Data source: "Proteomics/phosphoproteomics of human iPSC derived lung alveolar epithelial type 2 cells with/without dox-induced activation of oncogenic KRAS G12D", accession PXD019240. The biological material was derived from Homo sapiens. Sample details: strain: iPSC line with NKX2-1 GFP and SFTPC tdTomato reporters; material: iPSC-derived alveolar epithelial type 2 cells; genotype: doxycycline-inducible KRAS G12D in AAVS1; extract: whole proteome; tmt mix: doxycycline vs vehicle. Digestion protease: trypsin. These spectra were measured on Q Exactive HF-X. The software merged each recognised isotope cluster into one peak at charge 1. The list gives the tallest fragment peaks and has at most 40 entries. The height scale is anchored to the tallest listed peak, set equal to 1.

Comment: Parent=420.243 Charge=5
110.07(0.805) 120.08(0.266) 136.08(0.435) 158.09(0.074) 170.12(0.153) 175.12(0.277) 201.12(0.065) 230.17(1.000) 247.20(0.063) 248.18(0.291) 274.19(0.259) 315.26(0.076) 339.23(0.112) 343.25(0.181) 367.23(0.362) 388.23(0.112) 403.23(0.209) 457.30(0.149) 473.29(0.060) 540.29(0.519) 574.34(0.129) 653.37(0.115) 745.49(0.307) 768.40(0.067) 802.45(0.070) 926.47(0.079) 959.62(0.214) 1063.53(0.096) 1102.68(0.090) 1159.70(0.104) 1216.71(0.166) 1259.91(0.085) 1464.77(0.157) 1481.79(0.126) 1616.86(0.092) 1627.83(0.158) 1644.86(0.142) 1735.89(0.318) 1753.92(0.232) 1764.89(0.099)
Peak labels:
  175.12 y1 +R
  274.19 y2 +V
  403.23 y3 +E
  540.29 y4 +H
  653.37 y5 +I
  768.40 y6 +D
  367.23 b1 +[TMT6plex]-H
  1216.71 b6
  158.09 y1-NH3
  339.23 a1
  473.29 internal-K[TMT6plex]D
  574.34 internal-TK[TMT6plex]D
  110.07 Imm-H
  136.08 Imm-Y
  230.17 cleaved tag
Peptide matches:
1. [TMT6plex]-HLYTK[TMT6plex]DIDIHEVR (99%)
Molecular formula: C89[13C]8H155N23[15N]2O26 | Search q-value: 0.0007 | Observed mass: 2096.179 Da